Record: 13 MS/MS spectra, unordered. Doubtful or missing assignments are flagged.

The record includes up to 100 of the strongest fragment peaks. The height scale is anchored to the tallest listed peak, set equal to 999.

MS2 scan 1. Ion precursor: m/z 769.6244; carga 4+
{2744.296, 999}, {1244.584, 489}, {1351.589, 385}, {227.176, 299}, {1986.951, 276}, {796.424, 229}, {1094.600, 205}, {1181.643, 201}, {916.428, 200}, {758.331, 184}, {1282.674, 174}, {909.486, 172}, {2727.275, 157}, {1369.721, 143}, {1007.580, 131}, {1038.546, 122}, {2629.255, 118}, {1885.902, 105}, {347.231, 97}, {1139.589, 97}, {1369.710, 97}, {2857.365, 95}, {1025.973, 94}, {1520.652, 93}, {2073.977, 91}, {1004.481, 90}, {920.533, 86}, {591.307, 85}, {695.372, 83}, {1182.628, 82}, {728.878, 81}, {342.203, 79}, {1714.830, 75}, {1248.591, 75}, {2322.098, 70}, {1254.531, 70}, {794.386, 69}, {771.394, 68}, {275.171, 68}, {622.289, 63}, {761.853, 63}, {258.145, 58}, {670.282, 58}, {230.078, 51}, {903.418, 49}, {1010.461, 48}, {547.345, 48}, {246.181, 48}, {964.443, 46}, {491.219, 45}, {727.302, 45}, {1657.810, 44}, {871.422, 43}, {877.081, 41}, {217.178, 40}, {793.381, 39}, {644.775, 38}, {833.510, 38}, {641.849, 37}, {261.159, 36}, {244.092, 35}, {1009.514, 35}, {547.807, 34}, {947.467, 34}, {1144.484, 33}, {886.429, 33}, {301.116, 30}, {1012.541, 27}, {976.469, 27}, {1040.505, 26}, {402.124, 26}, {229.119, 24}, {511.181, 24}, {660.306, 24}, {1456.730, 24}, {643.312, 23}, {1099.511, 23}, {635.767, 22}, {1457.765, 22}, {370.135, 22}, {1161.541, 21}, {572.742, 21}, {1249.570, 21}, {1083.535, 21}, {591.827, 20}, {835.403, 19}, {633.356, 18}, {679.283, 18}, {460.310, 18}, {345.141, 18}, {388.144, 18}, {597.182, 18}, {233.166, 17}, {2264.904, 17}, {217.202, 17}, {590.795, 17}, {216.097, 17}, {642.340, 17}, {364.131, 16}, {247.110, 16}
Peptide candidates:
1. LLDGGASSMISTGGGGGGGSSSTSSSSTK[+57.0215]SITVK 75%
Labelled peaks:
- b2, 227.18
- y10, 1094.60
- y11, 1181.64
- y12, 1282.67
- y13, 1369.72
- y9, 1007.58
- y21, 1885.90
- y3, 347.23
- y8, 920.53
- y14(2+), 728.88
- b3, 342.20
- y18, 1714.83
- internal DGG, 230.08
- y5, 547.35
- y2, 246.18
- y17, 1657.81
- y7, 833.51
- y12(2+), 641.85
- y10(2+), 547.81
- y19(2+), 886.43
- internal DGGA, 301.12
- y14, 1456.73
- y4, 460.31
- internal GAS, 216.10

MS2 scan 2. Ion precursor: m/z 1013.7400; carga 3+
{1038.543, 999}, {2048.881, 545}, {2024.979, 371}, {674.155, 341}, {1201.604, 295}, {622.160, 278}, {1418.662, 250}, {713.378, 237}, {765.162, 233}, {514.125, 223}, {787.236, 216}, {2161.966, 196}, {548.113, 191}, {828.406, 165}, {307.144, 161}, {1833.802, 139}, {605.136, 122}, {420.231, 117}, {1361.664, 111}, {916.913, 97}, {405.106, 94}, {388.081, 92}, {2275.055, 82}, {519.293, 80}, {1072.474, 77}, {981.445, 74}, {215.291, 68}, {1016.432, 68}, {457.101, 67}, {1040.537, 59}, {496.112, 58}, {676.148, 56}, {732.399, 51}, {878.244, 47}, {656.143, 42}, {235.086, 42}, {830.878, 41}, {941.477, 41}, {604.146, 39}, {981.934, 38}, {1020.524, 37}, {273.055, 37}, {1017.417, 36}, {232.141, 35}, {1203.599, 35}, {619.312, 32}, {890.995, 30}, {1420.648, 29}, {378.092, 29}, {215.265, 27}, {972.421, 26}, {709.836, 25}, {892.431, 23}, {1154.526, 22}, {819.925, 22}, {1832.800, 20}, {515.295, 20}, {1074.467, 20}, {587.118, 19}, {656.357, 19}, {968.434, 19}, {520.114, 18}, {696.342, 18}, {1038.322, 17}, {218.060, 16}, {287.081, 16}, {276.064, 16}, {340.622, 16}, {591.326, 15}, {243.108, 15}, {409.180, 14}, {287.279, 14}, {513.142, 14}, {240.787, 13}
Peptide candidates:
1. C[+39.9949]EDC[+57.0215]GC[+57.0215]LLSEGDNQGC[+57.0215]YPLDGHVLC[+57.0215]K 75%
Labelled peaks:
- y9, 1038.54
- y18, 2048.88
- y10, 1201.60
- y12, 1418.66
- y6, 713.38
- b6, 765.16
- y19, 2161.97
- b4, 548.11
- y7, 828.41
- y2, 307.14
- b5, 605.14
- y3, 420.23
- y16(2+), 916.91
- internal EDC[+57.0215], 405.11
- b3, 388.08
- y20, 2275.06
- y4, 519.29
- y19-H2O(2+), 1072.47
- y18-NH3(2+), 1016.43
- b7, 878.24
- y14(2+), 830.88
- y8, 941.48
- y9-H2O, 1020.52
- b2, 273.06
- internal C[+57.0215]GC[+57.0215], 378.09
- y17-H2O(2+), 972.42
- y12(2+), 709.84
- y16, 1832.80
- b5-H2O, 587.12
- y5, 656.36
- a4, 520.11
- y6-NH3, 696.34
- internal C[+57.0215]G, 218.06
- internal DC[+57.0215], 276.06
- internal NQ, 243.11

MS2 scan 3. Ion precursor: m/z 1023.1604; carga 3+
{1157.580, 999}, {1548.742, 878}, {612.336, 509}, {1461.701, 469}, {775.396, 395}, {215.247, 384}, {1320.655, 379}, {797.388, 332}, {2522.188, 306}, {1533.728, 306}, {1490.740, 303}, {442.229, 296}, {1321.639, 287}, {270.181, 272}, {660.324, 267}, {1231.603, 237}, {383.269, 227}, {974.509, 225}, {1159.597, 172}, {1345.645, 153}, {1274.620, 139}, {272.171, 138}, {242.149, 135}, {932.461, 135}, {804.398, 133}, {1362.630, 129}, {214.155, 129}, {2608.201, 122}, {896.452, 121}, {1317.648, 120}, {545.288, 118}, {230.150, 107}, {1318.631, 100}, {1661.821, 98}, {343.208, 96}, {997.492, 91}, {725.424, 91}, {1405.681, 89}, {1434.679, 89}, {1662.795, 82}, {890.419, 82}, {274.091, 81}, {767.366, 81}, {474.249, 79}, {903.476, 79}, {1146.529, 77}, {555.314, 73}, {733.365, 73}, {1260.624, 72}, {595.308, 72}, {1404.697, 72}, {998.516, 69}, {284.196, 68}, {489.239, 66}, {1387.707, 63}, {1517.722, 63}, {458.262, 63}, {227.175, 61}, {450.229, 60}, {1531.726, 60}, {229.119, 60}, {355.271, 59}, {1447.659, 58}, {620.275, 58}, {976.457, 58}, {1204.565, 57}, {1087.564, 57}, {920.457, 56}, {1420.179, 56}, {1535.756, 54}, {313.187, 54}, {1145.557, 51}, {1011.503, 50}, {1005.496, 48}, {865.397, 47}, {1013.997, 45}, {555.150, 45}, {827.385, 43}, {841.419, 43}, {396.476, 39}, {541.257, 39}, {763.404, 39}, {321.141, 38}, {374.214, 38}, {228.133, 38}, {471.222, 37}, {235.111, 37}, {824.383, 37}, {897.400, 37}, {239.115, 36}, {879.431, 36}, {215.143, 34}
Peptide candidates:
1. TKLDSPTNLDFSDVSTNSFTVHWMAPR via the M+1 peak 99%
Mods: none; Matched intensity: 23%; Bonds covered: 14 of 26
Labelled peaks:
- y6, 797.39
- y22, 2522.19
- b14, 1533.73
- y5, 660.32
- y10, 1231.60
- y11, 1345.65
- y2, 272.17
- b24(2+), 1362.63
- y7, 896.45
- b5, 545.29
- b2, 230.15
- y3, 343.21
- y8, 997.49
- b13, 1434.68
- b14(2+), 767.37
- y4, 474.25
- b4, 458.26
- y4-NH3(2+), 229.12
- y21-NH3(2+), 1204.57
- y15-H2O(2+), 865.40
- internal PTNLD, 541.26
- y7-NH3, 879.43

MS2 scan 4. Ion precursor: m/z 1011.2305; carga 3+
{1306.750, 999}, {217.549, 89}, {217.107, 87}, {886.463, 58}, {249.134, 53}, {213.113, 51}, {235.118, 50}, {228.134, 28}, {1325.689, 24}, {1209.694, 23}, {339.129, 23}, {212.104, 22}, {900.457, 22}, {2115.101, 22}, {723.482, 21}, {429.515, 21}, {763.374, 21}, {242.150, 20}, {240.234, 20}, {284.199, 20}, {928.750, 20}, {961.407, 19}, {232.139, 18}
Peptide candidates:
1. IVAVIGAVVDVQFDEGLPPILNALE[+57.0215]VAGR 35%
Labelled peaks:
- y12, 1306.75
- y8, 886.46
- internal VQ, 228.13
- y11, 1209.69
- b8, 723.48
- internal IGA, 242.15
- b3, 284.20
- y2, 232.14

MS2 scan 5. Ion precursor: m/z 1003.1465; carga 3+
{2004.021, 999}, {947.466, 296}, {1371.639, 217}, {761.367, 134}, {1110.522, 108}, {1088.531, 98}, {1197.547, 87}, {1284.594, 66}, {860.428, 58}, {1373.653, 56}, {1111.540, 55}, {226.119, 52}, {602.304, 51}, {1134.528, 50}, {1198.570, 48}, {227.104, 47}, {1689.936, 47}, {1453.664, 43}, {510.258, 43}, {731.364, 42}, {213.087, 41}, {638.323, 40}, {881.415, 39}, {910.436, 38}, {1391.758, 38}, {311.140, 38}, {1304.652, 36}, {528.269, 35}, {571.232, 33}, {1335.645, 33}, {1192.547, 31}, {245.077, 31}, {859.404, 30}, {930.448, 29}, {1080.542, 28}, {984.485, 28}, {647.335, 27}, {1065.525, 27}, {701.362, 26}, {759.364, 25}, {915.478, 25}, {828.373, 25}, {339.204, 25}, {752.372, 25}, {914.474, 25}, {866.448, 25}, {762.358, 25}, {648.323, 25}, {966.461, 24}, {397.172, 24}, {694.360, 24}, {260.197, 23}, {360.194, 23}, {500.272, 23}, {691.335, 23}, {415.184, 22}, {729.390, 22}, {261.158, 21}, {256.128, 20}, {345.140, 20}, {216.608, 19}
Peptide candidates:
1. EDLGIYSVAVTDTDGVSSSYSVNEEELK via the M+1 peak 90%
Mods: none; Matched intensity: 35%; Bonds covered: 13 of 27
Labelled peaks:
- y8, 947.47
- y12, 1371.64
- y6, 761.37
- y9, 1110.52
- y10, 1197.55
- y11, 1284.59
- y7, 860.43
- y13-NH3, 1453.66
- b5-H2O, 510.26
- b5, 528.27
- b2, 245.08
- b8-H2O, 859.40
- b9-H2O, 930.45
- y5, 647.34
- b4-H2O, 397.17
- y2, 260.20
- y4-H2O, 500.27
- b6, 691.34
- b4, 415.18

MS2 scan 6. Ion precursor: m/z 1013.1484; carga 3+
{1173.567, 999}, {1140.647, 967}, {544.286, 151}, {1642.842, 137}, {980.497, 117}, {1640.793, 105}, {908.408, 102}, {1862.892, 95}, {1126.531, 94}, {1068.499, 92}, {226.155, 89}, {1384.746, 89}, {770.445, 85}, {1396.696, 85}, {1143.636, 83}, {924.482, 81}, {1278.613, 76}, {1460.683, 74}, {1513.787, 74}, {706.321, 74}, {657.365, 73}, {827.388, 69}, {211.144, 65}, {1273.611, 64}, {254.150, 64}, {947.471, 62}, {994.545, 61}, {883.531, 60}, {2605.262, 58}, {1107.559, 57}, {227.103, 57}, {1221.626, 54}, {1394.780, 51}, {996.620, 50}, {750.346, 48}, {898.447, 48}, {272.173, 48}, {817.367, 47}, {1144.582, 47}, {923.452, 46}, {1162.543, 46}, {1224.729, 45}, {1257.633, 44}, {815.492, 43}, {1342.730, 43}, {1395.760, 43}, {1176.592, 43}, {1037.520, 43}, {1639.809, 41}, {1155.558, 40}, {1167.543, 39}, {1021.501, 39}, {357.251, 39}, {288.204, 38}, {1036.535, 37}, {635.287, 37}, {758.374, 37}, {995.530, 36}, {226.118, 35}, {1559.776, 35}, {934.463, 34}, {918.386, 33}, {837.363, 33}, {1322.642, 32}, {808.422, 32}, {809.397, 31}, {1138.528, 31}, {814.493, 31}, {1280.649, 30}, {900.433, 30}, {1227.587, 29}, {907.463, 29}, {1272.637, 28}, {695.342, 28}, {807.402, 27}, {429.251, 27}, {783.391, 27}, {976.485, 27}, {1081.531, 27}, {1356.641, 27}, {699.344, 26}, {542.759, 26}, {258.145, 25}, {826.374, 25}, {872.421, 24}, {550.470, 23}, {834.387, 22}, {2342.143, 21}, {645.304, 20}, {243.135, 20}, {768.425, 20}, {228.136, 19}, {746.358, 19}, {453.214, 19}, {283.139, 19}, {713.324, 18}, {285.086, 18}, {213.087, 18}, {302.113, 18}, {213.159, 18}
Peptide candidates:
1. WDEYGEIIRPEDFLVPELQATEEEK via the M+2 peak 90%
Mods: none; Matched intensity: 27%; Bonds covered: 11 of 24
Labelled peaks:
- y10, 1173.57
- b16(2+), 980.50
- b15, 1862.89
- y6, 706.32
- y8, 947.47
- y22, 2605.26
- y21(2+), 1221.63
- y7-NH3, 817.37
- b15-NH3(2+), 923.45
- b9, 1162.54
- y10-H2O, 1155.56
- y5, 635.29
- y13-NH3(2+), 758.37
- y11, 1272.64
- y2-H2O, 258.15
- y7, 834.39
- b2, 302.11

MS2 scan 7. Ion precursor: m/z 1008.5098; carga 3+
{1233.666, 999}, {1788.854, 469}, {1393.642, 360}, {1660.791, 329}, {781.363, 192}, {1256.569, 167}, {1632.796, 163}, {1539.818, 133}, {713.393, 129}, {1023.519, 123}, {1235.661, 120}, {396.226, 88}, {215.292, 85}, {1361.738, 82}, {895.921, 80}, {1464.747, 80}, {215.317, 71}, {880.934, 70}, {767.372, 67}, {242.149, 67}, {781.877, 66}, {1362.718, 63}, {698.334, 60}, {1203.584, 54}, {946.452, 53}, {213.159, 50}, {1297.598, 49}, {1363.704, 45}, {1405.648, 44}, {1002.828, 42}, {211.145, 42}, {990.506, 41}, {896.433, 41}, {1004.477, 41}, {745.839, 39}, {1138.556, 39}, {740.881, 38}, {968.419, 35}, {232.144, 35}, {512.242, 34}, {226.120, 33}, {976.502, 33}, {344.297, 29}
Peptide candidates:
1. ALEEELDRNADHPAVQPIYFPQELAR via the M+2 peak 90%
Mods: none; Matched intensity: 68%; Bonds covered: 10 of 25
Labelled peaks:
- y10, 1233.67
- b16, 1788.85
- b12, 1393.64
- b15, 1660.79
- b14(2+), 781.36
- b11, 1256.57
- a15, 1632.80
- y6, 713.39
- y8, 1023.52
- internal PAVQ, 396.23
- y11, 1361.74
- b21(2+), 1203.58
- internal PI, 211.15
- b13(2+), 745.84
- internal QP, 226.12
- y17(2+), 976.50

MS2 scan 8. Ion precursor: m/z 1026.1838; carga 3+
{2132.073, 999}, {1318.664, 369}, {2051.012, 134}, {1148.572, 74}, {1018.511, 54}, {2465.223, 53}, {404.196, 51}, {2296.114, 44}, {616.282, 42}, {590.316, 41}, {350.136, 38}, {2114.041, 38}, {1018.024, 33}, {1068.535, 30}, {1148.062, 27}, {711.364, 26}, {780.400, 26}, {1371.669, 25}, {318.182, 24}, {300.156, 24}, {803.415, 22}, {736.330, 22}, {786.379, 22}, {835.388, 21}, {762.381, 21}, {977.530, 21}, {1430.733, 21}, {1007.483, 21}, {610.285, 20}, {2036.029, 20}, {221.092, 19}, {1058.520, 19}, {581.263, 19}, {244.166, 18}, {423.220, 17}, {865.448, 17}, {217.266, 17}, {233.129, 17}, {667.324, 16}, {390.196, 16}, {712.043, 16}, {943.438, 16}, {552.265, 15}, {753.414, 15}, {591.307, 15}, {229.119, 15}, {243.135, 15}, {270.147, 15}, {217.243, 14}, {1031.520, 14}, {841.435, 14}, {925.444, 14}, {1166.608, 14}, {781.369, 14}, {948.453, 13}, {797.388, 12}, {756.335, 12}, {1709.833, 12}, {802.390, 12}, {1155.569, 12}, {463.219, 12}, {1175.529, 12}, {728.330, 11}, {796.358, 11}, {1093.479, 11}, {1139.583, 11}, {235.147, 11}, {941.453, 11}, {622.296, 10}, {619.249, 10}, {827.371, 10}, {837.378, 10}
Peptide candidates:
1. YGELFGLYPPIDEEDAVAIRPIPDC[+57.0215]PK via the M+2 peak 90%
Mods: carbamidomethylation on C25; Matched intensity: 54%; Bonds covered: 11 of 26
Labelled peaks:
- y19, 2132.07
- y20(2+) iso1, 1148.57
- y22, 2465.22
- y3, 404.20
- y5, 616.28
- b3, 350.14
- y19-H2O, 2114.04
- y18(2+), 1018.02
- y20(2+), 1148.06
- b7, 780.40
- internal LFG, 318.18
- internal GEL, 300.16
- b7-H2O, 762.38
- b5, 610.29
- b2, 221.09
- y2, 244.17
- b8, 943.44
- internal PPIDE, 552.27
- internal ID, 229.12
- internal EL, 243.14
- b8-H2O, 925.44
- y15, 1709.83
- b4, 463.22

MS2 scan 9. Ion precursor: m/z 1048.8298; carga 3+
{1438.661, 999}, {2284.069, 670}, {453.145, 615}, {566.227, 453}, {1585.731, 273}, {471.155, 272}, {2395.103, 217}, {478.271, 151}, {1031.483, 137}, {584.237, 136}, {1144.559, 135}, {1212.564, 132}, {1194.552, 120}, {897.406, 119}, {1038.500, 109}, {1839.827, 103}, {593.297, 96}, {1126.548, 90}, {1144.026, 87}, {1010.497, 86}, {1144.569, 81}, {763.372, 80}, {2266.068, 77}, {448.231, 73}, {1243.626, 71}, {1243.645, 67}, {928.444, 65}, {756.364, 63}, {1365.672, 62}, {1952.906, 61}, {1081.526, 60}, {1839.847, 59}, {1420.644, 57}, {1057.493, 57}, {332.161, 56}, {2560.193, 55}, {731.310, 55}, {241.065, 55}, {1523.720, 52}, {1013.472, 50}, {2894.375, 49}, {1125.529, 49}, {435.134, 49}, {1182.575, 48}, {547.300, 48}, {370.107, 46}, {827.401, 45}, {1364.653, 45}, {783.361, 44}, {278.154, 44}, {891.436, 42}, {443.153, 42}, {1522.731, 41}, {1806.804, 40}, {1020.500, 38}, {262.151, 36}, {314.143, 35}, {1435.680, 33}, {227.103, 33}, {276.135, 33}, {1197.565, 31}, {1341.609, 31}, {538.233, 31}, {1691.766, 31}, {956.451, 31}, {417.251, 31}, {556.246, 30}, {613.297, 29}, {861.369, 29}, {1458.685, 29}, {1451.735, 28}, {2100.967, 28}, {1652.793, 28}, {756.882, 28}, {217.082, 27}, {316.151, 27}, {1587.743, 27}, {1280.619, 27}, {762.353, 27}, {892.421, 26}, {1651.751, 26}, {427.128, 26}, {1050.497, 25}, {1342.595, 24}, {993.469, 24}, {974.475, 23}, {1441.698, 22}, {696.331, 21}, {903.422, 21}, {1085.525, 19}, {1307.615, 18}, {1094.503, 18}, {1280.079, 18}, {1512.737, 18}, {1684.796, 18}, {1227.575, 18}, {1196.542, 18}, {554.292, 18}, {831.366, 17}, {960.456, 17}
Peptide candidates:
1. LSATQAC[+57.0215]ELGLVSEVFPESSFQSEVWSR via the M+1 peak 90%
Mods: carbamidomethylation on C7; Matched intensity: 33%; Bonds covered: 17 of 27
Labelled peaks:
- y12, 1438.66
- y13, 1585.73
- b10, 1031.48
- y10, 1212.56
- y10-H2O, 1194.55
- y8, 1038.50
- b11-H2O, 1126.55
- b11, 1144.57
- y6, 763.37
- y3, 448.23
- b12, 1243.63
- y12-H2O, 1420.64
- b10-H2O, 1013.47
- y9, 1125.53
- y4, 547.30
- y7, 891.44
- y8-H2O, 1020.50
- y2, 262.15
- y11, 1341.61
- b9-H2O, 956.45
- b8, 861.37
- internal VSE, 316.15
- b14-H2O, 1441.70
- y19(2+), 1085.53
- y14, 1684.80
- b6-H2O, 554.29

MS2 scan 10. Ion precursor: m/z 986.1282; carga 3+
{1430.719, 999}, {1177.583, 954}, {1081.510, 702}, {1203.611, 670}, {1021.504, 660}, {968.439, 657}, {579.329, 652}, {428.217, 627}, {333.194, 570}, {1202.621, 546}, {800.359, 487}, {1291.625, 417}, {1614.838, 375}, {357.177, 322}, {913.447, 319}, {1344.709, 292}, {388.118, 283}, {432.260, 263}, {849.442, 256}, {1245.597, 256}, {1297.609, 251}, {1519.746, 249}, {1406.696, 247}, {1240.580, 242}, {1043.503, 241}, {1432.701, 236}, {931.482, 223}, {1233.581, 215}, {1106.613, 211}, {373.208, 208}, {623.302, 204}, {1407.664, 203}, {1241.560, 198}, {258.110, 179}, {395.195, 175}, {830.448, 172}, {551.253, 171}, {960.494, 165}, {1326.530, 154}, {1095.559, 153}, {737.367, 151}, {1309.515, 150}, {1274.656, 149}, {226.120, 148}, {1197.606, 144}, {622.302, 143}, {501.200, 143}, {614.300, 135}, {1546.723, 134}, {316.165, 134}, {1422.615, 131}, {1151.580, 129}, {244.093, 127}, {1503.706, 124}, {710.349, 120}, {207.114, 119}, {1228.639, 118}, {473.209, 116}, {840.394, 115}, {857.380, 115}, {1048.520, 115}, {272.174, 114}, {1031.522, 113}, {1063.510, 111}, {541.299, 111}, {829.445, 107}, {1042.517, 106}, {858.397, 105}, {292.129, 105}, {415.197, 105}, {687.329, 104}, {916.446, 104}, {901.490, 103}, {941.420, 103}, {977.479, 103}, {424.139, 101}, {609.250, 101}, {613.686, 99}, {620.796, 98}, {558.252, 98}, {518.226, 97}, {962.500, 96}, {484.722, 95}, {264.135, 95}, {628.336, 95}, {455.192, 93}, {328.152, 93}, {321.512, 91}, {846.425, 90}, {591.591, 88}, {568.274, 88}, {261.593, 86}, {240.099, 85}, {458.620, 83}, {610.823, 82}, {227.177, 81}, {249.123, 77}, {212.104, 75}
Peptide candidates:
1. QYYIAAEEIIWDYGPTEINQYTM[+15.9949]K via the M+1 peak 99%
Mods: oxidation on M23; Matched intensity: 27%; Bonds covered: 12 of 23
Labelled peaks:
- b10-NH3, 1177.58
- b9, 1081.51
- b8, 968.44
- y6, 800.36
- internal EIN, 357.18
- y7, 913.45
- y7-CH4SO, 849.44
- y11, 1297.61
- y10, 1240.58
- y3, 395.20
- b4-NH3, 551.25
- b6, 710.35
- b9-H2O, 1063.51
- b2, 292.13
- internal IWD, 415.20
- y10(2+), 620.80
- y4, 558.25
- a2, 264.14
- b3, 455.19
- internal PTE, 328.15
- b4, 568.27

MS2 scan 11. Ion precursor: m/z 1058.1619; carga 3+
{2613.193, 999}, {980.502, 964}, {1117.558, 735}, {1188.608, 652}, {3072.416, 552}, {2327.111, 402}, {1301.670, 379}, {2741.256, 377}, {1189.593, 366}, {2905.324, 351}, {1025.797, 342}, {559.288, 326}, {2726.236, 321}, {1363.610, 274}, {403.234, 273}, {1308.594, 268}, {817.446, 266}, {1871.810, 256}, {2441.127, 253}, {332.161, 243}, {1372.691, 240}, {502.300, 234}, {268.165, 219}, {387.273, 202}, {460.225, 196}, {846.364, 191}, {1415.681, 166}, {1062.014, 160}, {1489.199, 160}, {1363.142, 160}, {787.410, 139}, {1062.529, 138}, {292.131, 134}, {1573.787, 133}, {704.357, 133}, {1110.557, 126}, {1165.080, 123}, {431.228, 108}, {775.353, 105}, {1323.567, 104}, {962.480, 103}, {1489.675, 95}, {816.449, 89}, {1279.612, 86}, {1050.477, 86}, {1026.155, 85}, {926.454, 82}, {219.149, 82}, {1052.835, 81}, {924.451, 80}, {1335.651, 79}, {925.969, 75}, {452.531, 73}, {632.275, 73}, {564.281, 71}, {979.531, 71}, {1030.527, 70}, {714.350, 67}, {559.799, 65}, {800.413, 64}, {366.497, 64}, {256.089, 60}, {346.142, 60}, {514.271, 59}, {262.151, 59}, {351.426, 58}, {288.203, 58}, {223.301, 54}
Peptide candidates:
1. VPAYQGDDGFC[+57.0215]LFESNAIAHYLSN[+0.9840]DVLR 98%
Mods: carbamidomethylation on C11 and deamidation on N24; Precursor mass error: +1.0 ppm; Matched intensity: 49%; Bonds covered: 16 of 27
Labelled peaks:
- y8, 980.50
- y9, 1117.56
- y10, 1188.61
- y20, 2327.11
- y11, 1301.67
- y25, 2905.32
- b5, 559.29
- a4, 403.23
- y7, 817.45
- b17, 1871.81
- internal PAY, 332.16
- y4, 502.30
- b3, 268.17
- y3, 387.27
- b8, 846.36
- y18(2+), 1062.01
- y14(2+), 787.41
- internal YQ, 292.13
- y14, 1573.79
- y6, 704.36
- b4, 431.23
- b12, 1323.57
- y8-H2O, 962.48
- y7-NH3, 800.41
- y2, 288.20

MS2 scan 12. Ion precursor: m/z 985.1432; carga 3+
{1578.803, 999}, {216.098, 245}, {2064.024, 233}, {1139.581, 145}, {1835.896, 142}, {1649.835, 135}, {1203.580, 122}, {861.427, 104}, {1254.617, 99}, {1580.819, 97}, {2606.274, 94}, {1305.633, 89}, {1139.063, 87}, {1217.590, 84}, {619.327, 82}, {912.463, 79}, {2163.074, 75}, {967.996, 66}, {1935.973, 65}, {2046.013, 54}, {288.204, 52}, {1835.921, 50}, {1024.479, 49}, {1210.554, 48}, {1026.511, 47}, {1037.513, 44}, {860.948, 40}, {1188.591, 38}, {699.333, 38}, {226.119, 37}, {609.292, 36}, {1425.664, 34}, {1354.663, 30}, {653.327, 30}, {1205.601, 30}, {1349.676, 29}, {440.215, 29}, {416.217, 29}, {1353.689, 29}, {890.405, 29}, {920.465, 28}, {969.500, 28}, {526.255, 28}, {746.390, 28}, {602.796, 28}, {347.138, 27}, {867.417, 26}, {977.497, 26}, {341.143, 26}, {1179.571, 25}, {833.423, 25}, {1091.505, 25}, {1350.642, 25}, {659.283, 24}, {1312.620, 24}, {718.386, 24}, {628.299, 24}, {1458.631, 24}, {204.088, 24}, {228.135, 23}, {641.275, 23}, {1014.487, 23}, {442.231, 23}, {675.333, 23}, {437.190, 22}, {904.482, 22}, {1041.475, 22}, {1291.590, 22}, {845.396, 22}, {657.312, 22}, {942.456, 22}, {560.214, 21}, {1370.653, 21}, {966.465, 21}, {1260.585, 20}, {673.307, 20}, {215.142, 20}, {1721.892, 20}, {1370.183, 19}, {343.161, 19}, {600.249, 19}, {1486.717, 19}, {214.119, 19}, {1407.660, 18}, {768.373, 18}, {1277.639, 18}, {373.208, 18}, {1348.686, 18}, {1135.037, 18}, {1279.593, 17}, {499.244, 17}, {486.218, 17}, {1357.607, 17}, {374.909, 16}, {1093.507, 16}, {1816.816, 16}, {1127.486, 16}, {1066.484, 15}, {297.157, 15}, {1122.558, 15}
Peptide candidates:
1. SQMSGSVNVEVDAAPQVDLNH[+57.0215]VMAEIR 90%
Mods: carbamidomethylation on H21; Precursor mass error: +0.3 ppm; Matched intensity: 58%; Bonds covered: 19 of 26
Labelled peaks:
- y13, 1578.80
- b2, 216.10
- y18, 2064.02
- y9, 1139.58
- y16, 1835.90
- y14, 1649.84
- y10, 1254.62
- y20(2+), 1139.06
- y5, 619.33
- y7, 912.46
- y19, 2163.07
- y17(2+), 968.00
- y18-H2O, 2046.01
- y2, 288.20
- y8, 1026.51
- y15(2+), 860.95
- y21(2+), 1188.59
- internal PQ, 226.12
- internal PQVD, 440.22
- y11, 1353.69
- b9, 890.41
- b3, 347.14
- b7-H2O, 659.28
- y6, 718.39
- internal QV, 228.14
- internal VNVE, 442.23
- b6-H2O, 560.21
- b24-NH3(2+), 1260.59
- internal NVE, 343.16
- internal VN, 214.12
- b14-H2O, 1357.61
- internal APQ, 297.16
- y9-NH3, 1122.56

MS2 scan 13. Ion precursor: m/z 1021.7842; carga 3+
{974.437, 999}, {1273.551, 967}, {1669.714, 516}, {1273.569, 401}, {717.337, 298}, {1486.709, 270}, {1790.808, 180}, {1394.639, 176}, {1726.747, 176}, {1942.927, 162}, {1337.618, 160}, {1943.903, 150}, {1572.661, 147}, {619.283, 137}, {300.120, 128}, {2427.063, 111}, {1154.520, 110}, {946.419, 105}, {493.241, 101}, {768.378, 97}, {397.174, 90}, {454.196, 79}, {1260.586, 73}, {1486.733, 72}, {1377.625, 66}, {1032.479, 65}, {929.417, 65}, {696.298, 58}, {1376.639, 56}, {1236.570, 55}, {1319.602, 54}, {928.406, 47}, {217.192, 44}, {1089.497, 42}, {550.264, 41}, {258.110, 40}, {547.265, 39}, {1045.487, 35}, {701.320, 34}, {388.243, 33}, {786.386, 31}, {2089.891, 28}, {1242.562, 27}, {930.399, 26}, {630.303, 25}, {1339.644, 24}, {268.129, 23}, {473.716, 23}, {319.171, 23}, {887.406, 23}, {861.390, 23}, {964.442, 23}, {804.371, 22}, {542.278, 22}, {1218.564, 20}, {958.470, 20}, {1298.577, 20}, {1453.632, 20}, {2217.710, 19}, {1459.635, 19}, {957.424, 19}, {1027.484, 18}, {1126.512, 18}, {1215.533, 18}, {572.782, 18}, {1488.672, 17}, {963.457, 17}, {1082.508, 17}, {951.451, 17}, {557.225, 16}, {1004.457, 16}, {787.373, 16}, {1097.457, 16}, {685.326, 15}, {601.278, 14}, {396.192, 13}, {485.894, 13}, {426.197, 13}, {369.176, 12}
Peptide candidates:
1. GPP[+15.9949]GPAGSPGP[+15.9949]QGFTGPP[+15.9949]GEP[+15.9949]GEP[+15.9949]GSP[+15.9949]GPMGSR 40%
2. GP[+15.9949]PGPAGSP[+15.9949]GPQGFTGPP[+15.9949]GEP[+15.9949]GEP[+15.9949]GSP[+15.9949]GPMGSR 30%
These differ only in where the modification sits.
Labelled peaks, assuming the first:
- y10, 974.44
- y13, 1273.55
- y17, 1669.71
- y7, 717.34
- b20, 1790.81
- b16, 1394.64
- y18, 1726.75
- b15, 1337.62
- y16, 1572.66
- b8-H2O, 619.28
- internal P[+15.9949]GE, 300.12
- y25, 2427.06
- b6, 493.24
- internal PP[+15.9949]GE, 397.17
- b16-NH3, 1377.63
- b12, 1032.48
- b16-H2O, 1376.64
- b14, 1236.57
- b15-H2O, 1319.60
- b13, 1089.50
- b7, 550.26
- internal P[+15.9949]GS, 258.11
- y5, 547.27
- b23, 2089.89
- b3, 268.13
- y3, 319.17
- y9, 861.39
- y8, 804.37
- b14-H2O, 1218.56
- y10-NH3, 957.42
- internal P[+15.9949]GEP[+15.9949]GS, 557.23
- internal PGP[+15.9949]Q, 396.19
- internal TGPP[+15.9949], 369.18

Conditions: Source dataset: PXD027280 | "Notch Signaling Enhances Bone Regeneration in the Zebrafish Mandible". Derived from Danio rerio. The proteins had been digested by trypsin. Source instrument: Q Exactive HF. Fragment peaks have been charge-reduced to 1+ wherever their charge could be determined.